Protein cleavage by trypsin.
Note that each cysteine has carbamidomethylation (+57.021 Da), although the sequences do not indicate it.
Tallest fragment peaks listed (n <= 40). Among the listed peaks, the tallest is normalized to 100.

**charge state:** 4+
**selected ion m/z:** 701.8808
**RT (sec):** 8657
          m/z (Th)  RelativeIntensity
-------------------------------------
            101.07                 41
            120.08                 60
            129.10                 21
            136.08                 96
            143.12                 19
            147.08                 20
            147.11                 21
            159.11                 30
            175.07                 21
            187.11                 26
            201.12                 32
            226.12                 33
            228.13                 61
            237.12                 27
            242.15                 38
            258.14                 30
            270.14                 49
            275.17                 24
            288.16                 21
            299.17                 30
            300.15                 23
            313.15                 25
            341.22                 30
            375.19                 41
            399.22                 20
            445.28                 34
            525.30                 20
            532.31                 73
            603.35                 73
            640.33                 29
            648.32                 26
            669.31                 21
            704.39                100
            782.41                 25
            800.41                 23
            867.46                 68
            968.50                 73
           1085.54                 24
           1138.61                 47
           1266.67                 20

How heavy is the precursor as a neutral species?
The m/z less the proton mass (1.00728), all multiplied by 4, is 2803.494 Da.

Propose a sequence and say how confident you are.
SSLSPQSLVDAIVQLQGLTYTASGIQK (near certain)

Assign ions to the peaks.
101.07,imm Q
129.10,y1-H2O
136.08,imm Y
147.08,a2
147.11,y1
175.07,b2
201.12,internal SL
226.12,internal PQ
228.13,internal VQ
242.15,internal QL
258.14,y2-NH3
270.14,b3-H2O
275.17,y2
288.16,b3
299.17,internal LQG
300.15,internal DAI
313.15,internal SPQ
341.22,internal IVQ
375.19,b4
399.22,internal LVDA
445.28,y4
525.30,internal PQSLV
532.31,y5
603.35,y6
640.33,internal PQSLVD
704.39,y7
782.41,b8-H2O
800.41,b8
867.46,y8
968.50,y9
1085.54,b11
1138.61,y11
1266.67,y12